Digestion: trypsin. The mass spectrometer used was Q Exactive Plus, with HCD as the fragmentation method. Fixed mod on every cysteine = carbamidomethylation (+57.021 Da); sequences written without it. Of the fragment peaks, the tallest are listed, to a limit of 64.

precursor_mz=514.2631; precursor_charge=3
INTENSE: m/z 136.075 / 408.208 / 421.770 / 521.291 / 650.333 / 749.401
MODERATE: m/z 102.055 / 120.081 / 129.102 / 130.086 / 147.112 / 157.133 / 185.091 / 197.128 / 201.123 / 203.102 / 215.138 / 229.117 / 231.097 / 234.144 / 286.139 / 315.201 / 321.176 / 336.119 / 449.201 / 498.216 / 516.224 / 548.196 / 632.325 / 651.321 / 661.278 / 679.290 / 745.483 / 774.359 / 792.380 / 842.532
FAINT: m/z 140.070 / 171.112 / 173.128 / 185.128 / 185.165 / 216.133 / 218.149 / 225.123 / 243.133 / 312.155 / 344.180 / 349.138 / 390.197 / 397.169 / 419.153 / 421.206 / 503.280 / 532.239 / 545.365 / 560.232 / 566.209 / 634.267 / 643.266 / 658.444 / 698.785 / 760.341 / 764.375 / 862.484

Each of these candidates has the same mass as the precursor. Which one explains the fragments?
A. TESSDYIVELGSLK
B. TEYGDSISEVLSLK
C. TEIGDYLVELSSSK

Best fit: C
Matched b and y ions: 2 for A, 3 for B and 13 for C.

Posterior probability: 99%
Explained peaks: y1 = 147.112, y2 = 234.144, y3 = 321.176, y4 = 408.208, y5 = 521.291, y6 = 650.333, y7 = 749.401, y8 = 862.484, b2 = 231.097, b3 = 344.180, b5 = 516.224, b6 = 679.290, b7 = 792.380, y1-H2O = 129.102, y1-NH3 = 130.086, y2-H2O = 216.133, y4-H2O = 390.197, y5-H2O = 503.280, y6-H2O = 632.325, b5-H2O = 498.216, b6-H2O = 661.278, b7-H2O = 774.359, a2 = 203.102, a7 = 764.375, internal-IG = 171.112, internal-LS-CO = 173.128, internal-LS = 201.123, internal-EI-CO = 215.138, internal-EI-H2O = 225.123, internal-VE = 229.117, internal-EI = 243.133, internal-IGD = 286.139, internal-GDY = 336.119, internal-IGDY = 449.201, imm. E = 102.055, imm. Y = 136.075